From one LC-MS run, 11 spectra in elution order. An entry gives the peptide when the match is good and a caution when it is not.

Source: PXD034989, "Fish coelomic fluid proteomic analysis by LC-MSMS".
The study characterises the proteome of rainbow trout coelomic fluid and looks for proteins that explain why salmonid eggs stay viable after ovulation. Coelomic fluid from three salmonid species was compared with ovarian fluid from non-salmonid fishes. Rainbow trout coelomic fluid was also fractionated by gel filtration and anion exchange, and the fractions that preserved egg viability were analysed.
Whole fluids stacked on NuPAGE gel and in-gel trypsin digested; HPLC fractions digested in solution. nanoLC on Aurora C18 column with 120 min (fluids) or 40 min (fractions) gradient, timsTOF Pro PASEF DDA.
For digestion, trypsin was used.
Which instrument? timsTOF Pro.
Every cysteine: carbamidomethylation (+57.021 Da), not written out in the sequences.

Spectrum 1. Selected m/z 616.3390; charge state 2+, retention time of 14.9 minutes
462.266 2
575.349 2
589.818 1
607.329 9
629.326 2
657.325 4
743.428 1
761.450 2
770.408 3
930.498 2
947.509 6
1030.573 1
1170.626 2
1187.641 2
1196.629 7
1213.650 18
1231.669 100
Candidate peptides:
1) QRGESVISTVR - fairly high
Fragment annotation: 462.266 = y4+, 575.349 = y5+, 607.329 = prec-H2O++, 657.325 = b6+, 743.428 = y7-H2O+, 761.450 = y7+, 770.408 = b7+, 930.498 = y9-NH3+, 947.509 = y9+, 1231.669 = prec+

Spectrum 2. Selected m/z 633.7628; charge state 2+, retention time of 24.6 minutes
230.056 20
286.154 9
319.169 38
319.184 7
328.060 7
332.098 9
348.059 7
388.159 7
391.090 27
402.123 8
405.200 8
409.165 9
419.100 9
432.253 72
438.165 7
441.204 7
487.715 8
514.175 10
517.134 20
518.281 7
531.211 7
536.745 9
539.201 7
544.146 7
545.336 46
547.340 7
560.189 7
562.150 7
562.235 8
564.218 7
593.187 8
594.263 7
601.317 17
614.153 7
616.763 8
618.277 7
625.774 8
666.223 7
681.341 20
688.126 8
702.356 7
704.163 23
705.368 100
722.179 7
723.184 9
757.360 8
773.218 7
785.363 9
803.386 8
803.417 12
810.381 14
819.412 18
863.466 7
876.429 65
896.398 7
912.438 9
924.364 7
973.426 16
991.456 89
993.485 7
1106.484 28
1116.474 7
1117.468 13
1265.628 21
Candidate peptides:
1) CDDGNCILGSR - high
Fragment annotation: 319.169 = y3+, 332.098 = int(GNC), 391.090 = b3+, 402.123 = int(DDGN), 432.253 = y4+, 487.715 = y9-NH3++, 544.146 = b5-H2O+, 545.336 = y5+, 562.150 = b5+, 704.163 = b6-H2O+, 705.368 = y6+, 722.179 = b6+, 819.412 = y7+, 876.429 = y8+, 991.456 = y9+, 1106.484 = y10+

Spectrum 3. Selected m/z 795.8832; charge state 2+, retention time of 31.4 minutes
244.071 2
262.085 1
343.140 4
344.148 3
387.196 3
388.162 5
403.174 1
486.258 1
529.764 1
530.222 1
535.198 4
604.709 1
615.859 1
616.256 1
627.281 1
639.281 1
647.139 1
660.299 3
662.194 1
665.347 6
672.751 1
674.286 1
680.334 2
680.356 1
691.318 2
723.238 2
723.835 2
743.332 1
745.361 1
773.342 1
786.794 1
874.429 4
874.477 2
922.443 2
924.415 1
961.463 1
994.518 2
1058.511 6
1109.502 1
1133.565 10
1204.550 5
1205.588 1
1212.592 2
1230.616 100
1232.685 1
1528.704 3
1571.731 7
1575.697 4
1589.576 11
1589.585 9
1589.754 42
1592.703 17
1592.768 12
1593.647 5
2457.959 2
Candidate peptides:
1) CTVPPIENGHVPDR - fairly high
Fragment annotation: 244.071 = b2-H2O+, 262.085 = b2+, 343.140 = b3-H2O+, 387.196 = y3+, 486.258 = y4+, 665.347 = y12++, 680.356 = y6+, 1133.565 = y10+, 1212.592 = y11-H2O+, 1230.616 = y11+
Apparently also in the isolation window: CLNM(ox)PSPAVM(ox)DPTK, 2+, precursor 796.86. Ions: 388.162 = b3+, 535.198 = b4+, 874.429 = y8+, 961.463 = y9+, 1058.511 = y10+

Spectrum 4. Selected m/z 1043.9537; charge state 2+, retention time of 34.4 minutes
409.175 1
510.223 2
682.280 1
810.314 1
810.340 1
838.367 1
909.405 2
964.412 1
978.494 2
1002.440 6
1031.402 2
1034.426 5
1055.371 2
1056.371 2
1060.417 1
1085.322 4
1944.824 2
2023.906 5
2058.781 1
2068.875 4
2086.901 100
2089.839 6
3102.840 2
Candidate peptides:
1) AAHETGDQVYLNTDYSM(ox)R - fairly high
Fragment annotation: 409.175 = b4+, 510.223 = b5+, 682.280 = b7+, 810.340 = b8+, 838.367 = y7-CH4SO+, 909.405 = b9+, 964.412 = y16-NH3++, 1944.824 = y16+, 2086.901 = prec+

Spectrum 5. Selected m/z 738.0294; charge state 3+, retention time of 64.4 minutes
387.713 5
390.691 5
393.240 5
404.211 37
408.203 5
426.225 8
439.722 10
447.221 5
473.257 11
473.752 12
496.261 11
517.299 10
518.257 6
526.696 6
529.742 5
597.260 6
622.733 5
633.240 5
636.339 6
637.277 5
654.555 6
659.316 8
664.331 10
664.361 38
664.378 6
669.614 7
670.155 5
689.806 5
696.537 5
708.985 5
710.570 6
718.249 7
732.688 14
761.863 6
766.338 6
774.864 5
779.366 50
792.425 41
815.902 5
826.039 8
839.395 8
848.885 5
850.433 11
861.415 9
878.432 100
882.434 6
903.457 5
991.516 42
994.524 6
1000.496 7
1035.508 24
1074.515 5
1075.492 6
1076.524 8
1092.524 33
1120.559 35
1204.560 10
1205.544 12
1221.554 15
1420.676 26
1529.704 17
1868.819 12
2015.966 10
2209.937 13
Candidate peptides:
1) RGSFSPSLSGGSGNAWTMRTR - fairly high
Fragment annotation: 408.203 = b8-NH3++, 518.257 = y8++, 664.361 = y5+, 766.338 = b16-NH3++, 774.864 = b16++, 839.395 = y16++, 850.433 = y6+, 903.457 = y7-H2O+, 1035.508 = y8+, 1074.515 = y9-H2O+, 1075.492 = y9-NH3+, 1092.524 = y9+, 1120.559 = b12+

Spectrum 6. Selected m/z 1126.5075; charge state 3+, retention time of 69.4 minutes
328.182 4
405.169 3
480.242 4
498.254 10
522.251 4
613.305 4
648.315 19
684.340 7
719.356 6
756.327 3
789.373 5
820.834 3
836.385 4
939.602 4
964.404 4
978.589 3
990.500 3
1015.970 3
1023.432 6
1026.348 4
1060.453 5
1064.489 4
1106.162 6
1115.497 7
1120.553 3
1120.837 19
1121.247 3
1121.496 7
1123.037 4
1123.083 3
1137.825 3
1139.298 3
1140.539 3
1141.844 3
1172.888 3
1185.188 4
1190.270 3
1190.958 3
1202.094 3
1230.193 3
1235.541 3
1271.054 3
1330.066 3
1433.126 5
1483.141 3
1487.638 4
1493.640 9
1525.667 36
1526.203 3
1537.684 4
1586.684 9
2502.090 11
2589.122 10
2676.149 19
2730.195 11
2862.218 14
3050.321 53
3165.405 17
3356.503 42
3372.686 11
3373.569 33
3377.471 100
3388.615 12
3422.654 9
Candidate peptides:
1) DVISTWSSSQQLYM(ox)HCDVSM(ox)GTLAPTESSK - fairly high
Fragment annotation: 328.182 = b3+, 498.254 = b5-H2O+, 648.315 = y6+, 684.340 = b6-H2O+, 719.356 = y7+, 789.373 = b7+, 990.500 = y10+, 1023.432 = y18++, 1120.837 = prec-NH3+++, 1330.066 = b23++, 1525.667 = y27++, 2502.090 = y22+, 2589.122 = y23+, 2676.149 = y24+, 2730.195 = b24+, 2862.218 = y25+, 3050.321 = y27+, 3377.471 = prec+

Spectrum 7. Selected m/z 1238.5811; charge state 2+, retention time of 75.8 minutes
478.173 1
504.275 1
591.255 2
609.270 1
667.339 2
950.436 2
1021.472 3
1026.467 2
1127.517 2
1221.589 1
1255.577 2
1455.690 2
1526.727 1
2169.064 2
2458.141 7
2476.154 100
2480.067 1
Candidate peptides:
1) FCTSIGGNLASLQTTEEYESIR - fairly high
Fragment annotation: 478.173 = b4-H2O+, 504.275 = y4+, 591.255 = b5-H2O+, 609.270 = b5+, 667.339 = y5+, 950.436 = b9+, 1021.472 = b10+, 1026.467 = y8+, 1127.517 = y9+, 1221.589 = b12+, 1255.577 = y10+, 1455.690 = y12+, 1526.727 = y13+, 2169.064 = y20+, 2476.154 = prec+

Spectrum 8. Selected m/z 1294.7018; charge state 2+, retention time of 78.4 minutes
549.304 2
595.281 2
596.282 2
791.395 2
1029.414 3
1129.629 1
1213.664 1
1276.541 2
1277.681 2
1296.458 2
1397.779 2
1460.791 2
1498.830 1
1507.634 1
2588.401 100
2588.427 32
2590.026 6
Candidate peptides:
1) GHLESAPVSTIVTPAIPAPTNLQFK - low
Fragment annotation: 595.281 = b6+, 791.395 = b8+, 1397.779 = y13+, 1460.791 = b15+, 2588.401 = prec+

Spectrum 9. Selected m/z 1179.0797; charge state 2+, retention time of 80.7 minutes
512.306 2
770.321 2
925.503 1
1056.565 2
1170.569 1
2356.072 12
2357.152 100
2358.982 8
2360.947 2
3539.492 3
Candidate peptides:
1) LPSLTNPYAVAM(ox)TSYALASENK - low
Fragment annotation: 512.306 = b5+, 1056.565 = b10+, 1170.569 = prec-NH3++

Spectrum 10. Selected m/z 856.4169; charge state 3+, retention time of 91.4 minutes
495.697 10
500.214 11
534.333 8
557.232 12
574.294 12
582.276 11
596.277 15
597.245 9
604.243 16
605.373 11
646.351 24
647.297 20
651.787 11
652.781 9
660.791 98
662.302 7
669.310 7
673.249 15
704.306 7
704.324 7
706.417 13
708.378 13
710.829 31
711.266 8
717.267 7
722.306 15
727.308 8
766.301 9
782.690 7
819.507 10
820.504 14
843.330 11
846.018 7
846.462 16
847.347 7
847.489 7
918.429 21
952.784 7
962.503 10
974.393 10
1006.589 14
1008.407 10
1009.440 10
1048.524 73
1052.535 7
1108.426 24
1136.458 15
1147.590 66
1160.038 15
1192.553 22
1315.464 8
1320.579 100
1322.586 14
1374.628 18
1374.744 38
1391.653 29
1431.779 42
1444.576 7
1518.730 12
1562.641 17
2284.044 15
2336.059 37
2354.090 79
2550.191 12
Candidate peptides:
1) HEDGAYSTFGAGPGNTWLTAFVLR - fairly high
Fragment annotation: 495.697 = b9-H2O++, 534.333 = y4+, 597.245 = b12++, 605.373 = y5+, 673.249 = b6+, 706.417 = y6+, 722.306 = b15-H2O++, 819.507 = y7+, 843.330 = b8-H2O+, 1008.407 = b9+, 1136.458 = b11+, 1374.744 = y12+, 1431.779 = y13+, 1444.576 = b15-NH3+, 1562.641 = b16+, 2284.044 = y22-NH3+
Apparently also in the isolation window: IVAYYHTNDNEVVSDSIWVDVK, 3+, precursor 856.08. Ions: 646.351 = y5+, 846.462 = y7+, 1048.524 = y9+, 1147.590 = y10+, 1320.579 = b11+, 2354.090 = y20+

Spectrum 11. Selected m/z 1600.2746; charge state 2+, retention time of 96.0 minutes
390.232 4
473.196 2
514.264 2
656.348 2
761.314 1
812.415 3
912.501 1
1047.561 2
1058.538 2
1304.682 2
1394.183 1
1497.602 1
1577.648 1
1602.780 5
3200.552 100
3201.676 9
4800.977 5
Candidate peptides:
1) DAVQPTSLVFSSNGDTIYWADTGLGTIGSVK - low
Fragment annotation: 390.232 = y4+, 812.415 = b8+, 1047.561 = y11+, 1058.538 = b10+, 1304.682 = y13+